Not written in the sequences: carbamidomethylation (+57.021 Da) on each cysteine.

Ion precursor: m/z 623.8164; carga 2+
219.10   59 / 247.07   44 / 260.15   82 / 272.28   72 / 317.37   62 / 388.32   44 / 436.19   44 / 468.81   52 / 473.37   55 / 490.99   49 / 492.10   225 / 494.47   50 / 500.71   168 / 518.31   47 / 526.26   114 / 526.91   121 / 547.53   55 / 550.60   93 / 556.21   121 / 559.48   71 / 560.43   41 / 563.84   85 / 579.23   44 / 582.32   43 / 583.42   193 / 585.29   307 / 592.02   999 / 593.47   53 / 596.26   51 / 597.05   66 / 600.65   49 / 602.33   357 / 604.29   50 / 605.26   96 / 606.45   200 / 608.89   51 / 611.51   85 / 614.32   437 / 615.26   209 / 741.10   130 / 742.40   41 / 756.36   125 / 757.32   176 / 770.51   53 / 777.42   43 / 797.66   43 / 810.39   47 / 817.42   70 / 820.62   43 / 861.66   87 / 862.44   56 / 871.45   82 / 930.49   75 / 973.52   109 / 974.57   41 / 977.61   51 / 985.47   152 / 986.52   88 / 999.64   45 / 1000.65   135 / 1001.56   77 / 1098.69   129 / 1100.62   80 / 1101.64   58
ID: FVENHM[Oxidation]GVAVK
Confidence: near certain
Mods: oxidation on M6 | Error: +0.5 ppm | Bond coverage: 4 of 10 | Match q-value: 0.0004 | From protein: Adenylosuccinate synthetase isozyme 1 (Adss1, P28650) | Protein's organism: Mus musculus | Measured neutral mass: 1245.618 Da | Order not fixed by the main ion series: F1-V2, N4-V8, A9-V10
Fragment matches: a2 at 219.10 | b2 at 247.07 | y3 at 317.37 | y8^2 at 436.19 | y9^2 at 500.71 | y10^2 or b10^2 at 550.60 | parent-H2O^2 at 614.32 | b6-H2O at 756.36 | y7 or b6-NH3 at 757.32 | y8 at 871.45 | b8 at 930.49 | y9 at 1000.65 | b10 at 1100.62 | b10 M+1 at 1101.64

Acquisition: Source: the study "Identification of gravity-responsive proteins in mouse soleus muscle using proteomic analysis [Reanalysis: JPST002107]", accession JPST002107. The sample comes from Mus musculus. Proteolysis was carried out with trypsin. Instrument | LTQ Orbitrap Elite. MS2 resolution: low (0.5 m/z tolerance).